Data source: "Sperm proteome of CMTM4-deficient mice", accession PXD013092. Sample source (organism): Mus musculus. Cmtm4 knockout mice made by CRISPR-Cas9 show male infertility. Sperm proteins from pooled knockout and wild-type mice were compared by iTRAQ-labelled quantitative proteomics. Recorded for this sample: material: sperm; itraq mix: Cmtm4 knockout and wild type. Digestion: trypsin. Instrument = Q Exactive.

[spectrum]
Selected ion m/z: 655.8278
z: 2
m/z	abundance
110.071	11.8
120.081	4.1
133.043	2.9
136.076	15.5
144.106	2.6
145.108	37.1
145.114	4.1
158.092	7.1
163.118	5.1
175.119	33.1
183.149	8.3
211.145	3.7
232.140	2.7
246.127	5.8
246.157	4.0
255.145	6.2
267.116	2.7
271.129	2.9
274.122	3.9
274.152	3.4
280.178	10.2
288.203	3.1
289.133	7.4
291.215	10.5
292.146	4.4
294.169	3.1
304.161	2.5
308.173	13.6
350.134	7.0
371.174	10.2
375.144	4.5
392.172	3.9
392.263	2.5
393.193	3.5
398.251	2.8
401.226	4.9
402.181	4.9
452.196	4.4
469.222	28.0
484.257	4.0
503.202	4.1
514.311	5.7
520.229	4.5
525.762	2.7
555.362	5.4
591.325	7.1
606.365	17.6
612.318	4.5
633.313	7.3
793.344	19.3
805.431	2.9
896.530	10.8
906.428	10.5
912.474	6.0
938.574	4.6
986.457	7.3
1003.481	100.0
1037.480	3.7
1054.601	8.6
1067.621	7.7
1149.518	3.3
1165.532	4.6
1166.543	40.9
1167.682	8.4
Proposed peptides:
1. (+144.10)-YPIC(+57.02)LQC(+57.02)GR, 0.99
Elemental formula: C53[13C]3H91N16[15N]O15S2
Theoretical neutral mass: 1309.6393 Da
Error: +1.3 ppm
Bond coverage: 8 of 8
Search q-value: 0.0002
Residues whose order the peaks leave open: none
Interpreted peaks:
y1 175.119
y2 232.140
y3 392.172
y4 520.229
y5 633.313
y6 793.344
y7 906.428
y8 1003.481
b1 308.173
y1-NH3 158.092
y3-NH3 375.144
y4-NH3 503.202
y8-NH3 986.457
a1 280.178
int(PI-CO) 183.149
int(PI) 211.145
int(IC(+57.02)-CO) 246.127
int(IC(+57.02)) 274.122
int(PIC(+57.02)) 371.174
int(C(+57.02)LQ) 402.181
int(PIC(+57.02)L) 484.257
int(PIC(+57.02)LQ) 612.318
immonium C(cam) 133.043
immonium Y 136.076
cleaved tag 145.108